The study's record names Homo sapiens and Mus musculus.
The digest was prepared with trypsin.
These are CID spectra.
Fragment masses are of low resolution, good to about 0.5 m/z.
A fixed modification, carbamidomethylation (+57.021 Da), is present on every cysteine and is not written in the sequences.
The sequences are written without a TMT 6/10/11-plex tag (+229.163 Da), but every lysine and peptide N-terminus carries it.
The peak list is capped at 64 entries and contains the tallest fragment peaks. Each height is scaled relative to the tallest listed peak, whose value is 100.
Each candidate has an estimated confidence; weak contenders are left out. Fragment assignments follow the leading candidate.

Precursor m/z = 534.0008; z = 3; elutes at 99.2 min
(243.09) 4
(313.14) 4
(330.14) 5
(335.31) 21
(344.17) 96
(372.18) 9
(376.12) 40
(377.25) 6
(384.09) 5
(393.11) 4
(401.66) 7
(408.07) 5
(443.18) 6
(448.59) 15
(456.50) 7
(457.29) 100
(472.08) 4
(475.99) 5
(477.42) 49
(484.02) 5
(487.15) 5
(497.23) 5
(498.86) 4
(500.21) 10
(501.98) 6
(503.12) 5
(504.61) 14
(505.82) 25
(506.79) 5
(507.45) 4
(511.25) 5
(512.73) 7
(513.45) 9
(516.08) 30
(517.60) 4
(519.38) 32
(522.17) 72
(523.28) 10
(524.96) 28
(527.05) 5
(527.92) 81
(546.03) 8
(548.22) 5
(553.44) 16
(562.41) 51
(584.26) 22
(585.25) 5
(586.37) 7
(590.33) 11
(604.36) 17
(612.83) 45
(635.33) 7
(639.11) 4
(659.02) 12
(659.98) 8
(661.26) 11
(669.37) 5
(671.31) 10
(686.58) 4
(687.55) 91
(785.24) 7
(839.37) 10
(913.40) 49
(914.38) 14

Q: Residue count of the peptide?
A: 10 residues in total.

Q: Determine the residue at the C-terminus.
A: Lysine [K].

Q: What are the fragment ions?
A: {"a1": 330.14, "y4++": 344.17, "y1": 376.12, "y1 iso1": 377.25, "b5++": 393.11, "y5++": 408.07, "a2": 443.18, "b6++": 457.29, "y7-NH3++ or y7-H2O++": 500.21, "b7++": 505.82, "p-H2O+++": 527.92, "b8-H2O++": 553.44, "b8++": 562.41, "b3": 584.26, "b3 iso1": 585.25, "y3": 590.33, "b9++": 612.83, "y4-H2O": 669.37, "b4": 671.31, "y4": 687.55, "b6": 913.40, "b6 iso1": 914.38}

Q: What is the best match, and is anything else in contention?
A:
1. QLLSNQPLTK (near certain, 99%)